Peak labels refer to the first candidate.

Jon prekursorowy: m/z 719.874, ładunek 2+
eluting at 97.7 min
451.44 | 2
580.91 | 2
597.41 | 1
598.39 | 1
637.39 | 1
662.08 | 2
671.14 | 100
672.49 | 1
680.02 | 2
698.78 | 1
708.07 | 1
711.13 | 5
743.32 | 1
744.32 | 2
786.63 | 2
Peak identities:
711.13 precursor-H2O^2
Sequences that fit:
#1 [TMTpro]-ALEAELNDLM[Oxidation] (0.60)
Neutral mass: 1437.733 Da

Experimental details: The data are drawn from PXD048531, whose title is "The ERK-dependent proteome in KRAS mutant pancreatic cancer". Species: Homo sapiens. Sample details: material: cultured cells; health: pancreatic ductal adenocarcinoma (KRAS mutant); extract: total peptides (global proteome); multiplexed conditions: SCH772984 1 uM vs vehicle (DMSO), 1 h and 24 h; fraction: 8. Enzyme: trypsin. Instrument: Orbitrap Fusion Lumos (fragmentation by CID). Fragments were measured at unit resolution, so match them within 0.5 m/z.